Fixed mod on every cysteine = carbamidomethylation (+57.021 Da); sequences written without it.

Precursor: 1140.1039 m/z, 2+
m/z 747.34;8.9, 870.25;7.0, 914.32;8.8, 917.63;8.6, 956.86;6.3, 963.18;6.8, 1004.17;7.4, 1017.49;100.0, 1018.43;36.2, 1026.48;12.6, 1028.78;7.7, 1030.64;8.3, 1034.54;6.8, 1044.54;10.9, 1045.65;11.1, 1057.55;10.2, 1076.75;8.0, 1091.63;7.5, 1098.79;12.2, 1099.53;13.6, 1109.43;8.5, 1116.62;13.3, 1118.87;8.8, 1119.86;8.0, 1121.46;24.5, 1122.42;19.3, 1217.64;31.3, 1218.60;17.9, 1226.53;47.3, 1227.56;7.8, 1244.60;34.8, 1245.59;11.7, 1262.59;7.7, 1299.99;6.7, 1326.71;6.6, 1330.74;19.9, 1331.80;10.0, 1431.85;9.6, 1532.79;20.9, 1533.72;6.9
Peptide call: ATSDSSVVTTITVPELYTPGLK
Match confidence: strong
Molecular formula: C101H167N23O36
Calculated mass: 2278.1944 Da
Precursor mass error: -0.5 ppm
Bonds covered: 6 of 21
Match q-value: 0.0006
Precursor neutral mass: 2278.193 Da
Interpreted peaks: 1017.49 y9 | 1116.62 y10 | 1217.64 y11 | 1330.74 y12 | 1431.85 y13 | 1532.79 y14 | 747.34 b8 | 1262.59 b13 | 1099.53 y10-NH3 | 1044.54 b11-H2O | 1244.60 b13-H2O | 1034.54 a11 | 1018.43 y9 isotope | 1218.60 y11 isotope | 1245.59 b13-H2O isotope | 1331.80 y12 isotope | 1533.72 y14 isotope

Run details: Peptides were generated by digestion with trypsin. Precursors were fragmented using CID. Fragment masses are of low resolution, good to about 0.5 m/z.